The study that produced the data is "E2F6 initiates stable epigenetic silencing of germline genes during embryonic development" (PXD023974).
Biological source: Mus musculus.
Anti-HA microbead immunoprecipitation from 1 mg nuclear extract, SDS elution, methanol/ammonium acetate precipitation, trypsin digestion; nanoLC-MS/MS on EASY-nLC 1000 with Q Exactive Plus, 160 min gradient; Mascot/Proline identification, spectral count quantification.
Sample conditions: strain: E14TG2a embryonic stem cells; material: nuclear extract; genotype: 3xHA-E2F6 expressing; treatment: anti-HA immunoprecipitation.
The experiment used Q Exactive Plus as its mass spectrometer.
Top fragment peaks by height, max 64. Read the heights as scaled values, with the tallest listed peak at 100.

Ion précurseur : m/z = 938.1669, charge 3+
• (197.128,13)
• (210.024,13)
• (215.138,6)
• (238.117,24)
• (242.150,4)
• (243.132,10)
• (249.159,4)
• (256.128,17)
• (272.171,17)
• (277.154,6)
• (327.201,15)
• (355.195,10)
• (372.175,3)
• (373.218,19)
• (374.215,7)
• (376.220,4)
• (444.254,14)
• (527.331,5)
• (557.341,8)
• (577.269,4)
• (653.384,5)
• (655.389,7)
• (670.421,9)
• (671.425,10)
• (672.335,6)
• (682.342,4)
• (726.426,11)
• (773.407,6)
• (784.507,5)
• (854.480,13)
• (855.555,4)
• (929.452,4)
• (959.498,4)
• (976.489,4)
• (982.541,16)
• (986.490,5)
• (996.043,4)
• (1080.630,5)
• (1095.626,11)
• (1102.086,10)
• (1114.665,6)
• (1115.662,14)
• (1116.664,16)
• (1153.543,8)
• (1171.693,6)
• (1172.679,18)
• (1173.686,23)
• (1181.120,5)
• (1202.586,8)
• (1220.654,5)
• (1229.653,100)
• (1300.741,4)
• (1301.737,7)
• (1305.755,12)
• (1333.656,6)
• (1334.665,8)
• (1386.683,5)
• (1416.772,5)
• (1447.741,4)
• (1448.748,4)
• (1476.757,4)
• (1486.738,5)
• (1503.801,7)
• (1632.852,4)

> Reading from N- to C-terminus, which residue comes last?
R, that is, arginine.

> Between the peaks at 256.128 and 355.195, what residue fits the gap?
The peaks are 99.067 apart, matching valine (V) with residue mass 99.068.

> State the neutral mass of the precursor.
The neutral mass is 2811.479 Da, from (m/z − 1.00728) × 3.

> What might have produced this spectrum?
ASPVPGTPDRLQC[+57.0215]QPLLQQAQAAIPR (99%)

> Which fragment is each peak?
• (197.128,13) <int(PV)>
• (210.024,13) <?>
• (215.138,6) <?>
• (238.117,24) <b3-H2O>
• (242.150,4) <int(LQ)>
• (243.132,10) <?>
• (249.159,4) <?>
• (256.128,17) <b3>
• (272.171,17) <y2>
• (277.154,6) <?>
• (327.201,15) <a4>
• (355.195,10) <b4>
• (372.175,3) <?>
• (373.218,19) <?>
• (374.215,7) <?>
• (376.220,4) <?>
• (444.254,14) <?>
• (527.331,5) <y5>
• (557.341,8) <?>
• (577.269,4) <?>
• (653.384,5) <y12 2+>
• (655.389,7) <y6>
• (670.421,9) <?>
• (671.425,10) <?>
• (672.335,6) <?>
• (682.342,4) <?>
• (726.426,11) <y7>
• (773.407,6) <?>
• (784.507,5) <?>
• (854.480,13) <y8>
• (855.555,4) <?>
• (929.452,4) <?>
• (959.498,4) <?>
• (976.489,4) <?>
• (982.541,16) <y9>
• (986.490,5) <?>
• (996.043,4) <y17 2+>
• (1080.630,5) <?>
• (1095.626,11) <y10>
• (1102.086,10) <y19 2+>
• (1114.665,6) <?>
• (1115.662,14) <?>
• (1116.664,16) <?>
• (1153.543,8) <?>
• (1171.693,6) <?>
• (1172.679,18) <?>
• (1173.686,23) <?>
• (1181.120,5) <y21 2+>
• (1202.586,8) <?>
• (1220.654,5) <y22-H2O 2+>
• (1229.653,100) <y22 2+>
• (1300.741,4) <?>
• (1301.737,7) <?>
• (1305.755,12) <y12>
• (1333.656,6) <?>
• (1334.665,8) <?>
• (1386.683,5) <?>
• (1416.772,5) <y13-NH3>
• (1447.741,4) <?>
• (1448.748,4) <?>
• (1476.757,4) <?>
• (1486.738,5) <?>
• (1503.801,7) <?>
• (1632.852,4) <?>

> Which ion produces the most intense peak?
Peak m/z 1229.653 -> y22 2+: the last 22 residues (PGTPDRLQCQPLLQQAQAAIPR), charge 2+.

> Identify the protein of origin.
Signal-induced proliferation-associated 1-like protein 2 (Sipa1l2, Q80TE4), residues 1081 to 1106.

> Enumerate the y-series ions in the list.
y2, y5, y6, y7, y8, y9, y10, y12, y17, y19, y21 and y22.

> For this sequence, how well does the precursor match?
m/z (calc) = 938.1677; error = -0.9 ppm.